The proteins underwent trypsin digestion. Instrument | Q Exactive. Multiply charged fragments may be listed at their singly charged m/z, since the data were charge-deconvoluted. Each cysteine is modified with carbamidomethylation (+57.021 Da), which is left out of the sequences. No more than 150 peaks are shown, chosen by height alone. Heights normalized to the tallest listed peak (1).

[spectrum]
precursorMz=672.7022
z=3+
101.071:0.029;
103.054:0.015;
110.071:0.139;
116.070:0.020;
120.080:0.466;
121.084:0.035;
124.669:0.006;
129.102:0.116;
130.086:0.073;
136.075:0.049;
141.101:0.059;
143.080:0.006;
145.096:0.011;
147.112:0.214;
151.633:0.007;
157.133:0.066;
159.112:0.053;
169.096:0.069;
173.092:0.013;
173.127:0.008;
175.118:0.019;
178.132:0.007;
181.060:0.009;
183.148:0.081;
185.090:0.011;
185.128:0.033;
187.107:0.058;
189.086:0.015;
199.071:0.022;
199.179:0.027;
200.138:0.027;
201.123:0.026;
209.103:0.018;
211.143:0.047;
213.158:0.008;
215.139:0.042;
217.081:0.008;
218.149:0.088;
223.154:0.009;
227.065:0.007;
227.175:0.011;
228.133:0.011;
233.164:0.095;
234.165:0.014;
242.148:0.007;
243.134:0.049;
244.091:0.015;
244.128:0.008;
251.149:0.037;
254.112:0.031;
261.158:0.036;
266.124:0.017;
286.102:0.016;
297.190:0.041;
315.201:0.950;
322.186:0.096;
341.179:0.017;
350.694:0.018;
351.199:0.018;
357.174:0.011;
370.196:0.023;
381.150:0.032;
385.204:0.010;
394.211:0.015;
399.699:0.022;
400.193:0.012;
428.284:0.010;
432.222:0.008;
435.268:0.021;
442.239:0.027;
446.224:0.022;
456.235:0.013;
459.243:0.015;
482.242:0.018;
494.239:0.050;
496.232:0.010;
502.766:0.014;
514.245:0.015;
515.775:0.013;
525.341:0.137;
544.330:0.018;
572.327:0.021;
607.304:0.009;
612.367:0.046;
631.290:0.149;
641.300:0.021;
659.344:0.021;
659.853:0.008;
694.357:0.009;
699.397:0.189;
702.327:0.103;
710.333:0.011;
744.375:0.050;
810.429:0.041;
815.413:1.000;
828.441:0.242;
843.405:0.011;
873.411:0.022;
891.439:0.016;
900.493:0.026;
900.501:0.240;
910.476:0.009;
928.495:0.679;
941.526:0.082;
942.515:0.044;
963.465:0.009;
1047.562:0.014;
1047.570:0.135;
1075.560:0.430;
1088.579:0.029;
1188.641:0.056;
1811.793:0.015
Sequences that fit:
1) IAHLHQDLFIESSPIPAK (0.99)
Elemental formula: C93H146N24O26
Calculated mass: 2015.0840 Da
Precursor error: +0.4 ppm
Measured neutral mass: 2015.085 Da
Residues whose order the peaks leave open: I1-A2
Labelled peaks: 101.071 is imm(Q), 110.071 is imm(H), 120.080 is imm(F), 121.084 is imm(F)+i, 129.102 is y1-H2O, 130.086 is y1-NH3, 141.101 is PA-CO internal, 147.112 is y1, 157.133 is a2, 169.096 is PA internal, 183.148 is PI-CO internal, 185.090 is SP internal, 185.128 is b2, 189.086 is ES-CO internal, 199.071 is ES-H2O internal, 200.138 is y2-H2O, 201.123 is y2-NH3, 209.103 is AH internal, 211.143 is PI internal, 215.139 is IE-CO internal, 217.081 is ES internal, 218.149 is y2, 223.154 is HL-CO internal, 233.164 is LF-CO internal, 234.165 is LF-CO internal+i, 243.134 is IE internal, 244.091 is QD internal, 251.149 is HL internal, 261.158 is LF internal, 266.124 is HQ internal, 297.190 is y3-H2O, 315.201 is y3, 322.186 is b3, 350.694 is b6²⁺, 357.174 is QDL internal, 381.150 is HQD internal, 385.204 is SSPI internal, 399.699 is b7-NH3²⁺, 428.284 is y4, 435.268 is b4, 456.235 is b8-NH3²⁺, 459.243 is AHLH internal, 525.341 is y5, 544.330 is a5, 572.327 is b5, 612.367 is y6, 659.344 is b11²⁺, 694.357 is b12-NH3²⁺, 699.397 is y7, 810.429 is y8-H2O, 815.413 is b7, 828.441 is y8, 900.501 is a8, 910.476 is b8-H2O, 928.495 is b8, 941.526 is y9, 1047.570 is a9, 1075.560 is b9, 1088.579 is y10, 1188.641 is b10